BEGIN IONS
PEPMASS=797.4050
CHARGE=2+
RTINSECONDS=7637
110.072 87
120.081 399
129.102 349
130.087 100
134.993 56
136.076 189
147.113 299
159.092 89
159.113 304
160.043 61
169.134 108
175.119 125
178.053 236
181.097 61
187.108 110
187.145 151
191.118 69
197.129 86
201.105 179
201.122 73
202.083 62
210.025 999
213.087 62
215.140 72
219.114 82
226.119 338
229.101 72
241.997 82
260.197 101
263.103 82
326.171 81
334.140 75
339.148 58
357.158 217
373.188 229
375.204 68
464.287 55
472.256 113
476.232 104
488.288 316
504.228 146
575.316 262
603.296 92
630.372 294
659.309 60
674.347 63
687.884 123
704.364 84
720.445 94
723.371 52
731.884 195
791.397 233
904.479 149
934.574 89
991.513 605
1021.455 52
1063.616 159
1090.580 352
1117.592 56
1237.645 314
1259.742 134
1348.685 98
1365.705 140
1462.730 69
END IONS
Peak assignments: 147.11 y1, 260.20 y2, 488.29 y4, 575.32 y5, 704.36 y6, 791.40 y7, 904.48 y8, 991.51 y9, 1090.58 y10, 1237.65 y11, 1365.71 y12, 731.88 y13^2, 229.10 b2, 357.16 b3, 504.23 b4, 603.30 b5, 129.10 y1-18, 130.09 y1-17, 1348.69 y12-17, 674.35 y12-18^2, 723.37 y13-17^2, 339.15 b3-18, 201.11 a2, 476.23 a4, 159.11 internal-VS-28, 187.11 internal-VS, 201.12 internal-SL, 226.12 internal-PQ, 373.19 internal-PQF, 375.20 internal-QFV, 472.26 internal-PQFV, 120.08 imm(F)
Candidates:
1. MPQFVSLSESPMLK (99%)
Mods: none | Calculated mass: 1592.7942 Da | Bonds covered: 12 of 13 | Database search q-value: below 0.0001 | Residues the ladder does not order: P11-M12

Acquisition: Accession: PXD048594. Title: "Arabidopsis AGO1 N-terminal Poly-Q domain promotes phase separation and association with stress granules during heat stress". organism=Arabidopsis thaliana. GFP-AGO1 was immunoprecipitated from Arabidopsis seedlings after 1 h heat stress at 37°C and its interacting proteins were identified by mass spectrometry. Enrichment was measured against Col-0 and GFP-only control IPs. Recorded for this sample: material: seedlings, GFP immunoprecipitate. Digestion of the proteins employed trypsin. Instrument of acquisition: Q Exactive Plus.